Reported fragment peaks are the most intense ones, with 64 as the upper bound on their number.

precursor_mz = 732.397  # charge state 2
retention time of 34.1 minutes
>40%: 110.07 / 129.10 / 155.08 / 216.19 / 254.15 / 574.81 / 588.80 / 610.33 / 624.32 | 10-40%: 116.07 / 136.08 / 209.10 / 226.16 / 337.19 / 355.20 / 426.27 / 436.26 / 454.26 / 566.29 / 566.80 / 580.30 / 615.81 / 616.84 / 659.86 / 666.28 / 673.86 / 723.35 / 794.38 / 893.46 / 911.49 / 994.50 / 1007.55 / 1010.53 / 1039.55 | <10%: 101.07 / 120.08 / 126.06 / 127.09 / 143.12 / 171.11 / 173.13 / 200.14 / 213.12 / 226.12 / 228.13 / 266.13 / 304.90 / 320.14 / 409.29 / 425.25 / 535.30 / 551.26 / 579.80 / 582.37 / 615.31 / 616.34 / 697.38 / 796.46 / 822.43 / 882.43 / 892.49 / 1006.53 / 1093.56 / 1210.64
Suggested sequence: PGVTVKDVDQHAVV (secure, 99%)
Mods: none | Theoretical neutral mass: 1462.7780 Da | Intensity explained: 56% | Cleavages seen: 12 of 13 | Protein match: 40S ribosomal protein S19a (HERILL_LOCUS10445, A0A7R8UVJ5) | Location: 2-15
Assigned peaks: 425.25 y4 | 882.43 y8 | 1010.53 y9 | 1210.64 y11 | 155.08 b2 | 254.15 b3 | 355.20 b4 | 454.26 b5 | 582.37 b6 | 697.38 b7 | 796.46 b8 | 911.49 b9 | 1039.55 b10 | 588.80 b11++ | 624.32 b12++ | 673.86 b13++ | 337.19 b4-H2O | 436.26 b5-H2O | 579.80 b11-H2O++ | 615.31 b12-H2O++ | 615.81 b12-NH3++ | 127.09 a2 | 226.16 a3 | 426.27 a5 | 143.12 internal AV-CO | 171.11 internal AV | 209.10 internal HA | 266.13 internal QH | 101.07 Q immonium | 110.07 H immonium

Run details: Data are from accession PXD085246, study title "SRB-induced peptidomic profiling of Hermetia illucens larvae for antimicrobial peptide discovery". Sample species: Hermetia illucens. Conditions of this sample: material: whole larvae; time: fifth-instar larvae, 24 h after challenge; treatment: untreated control; extract: 8 M urea lysate, ultrafiltration filtrate (peptides). These are peptides measured without any protease digest. The instrument was Q Exactive HF-X, and the fragmentation method was HCD.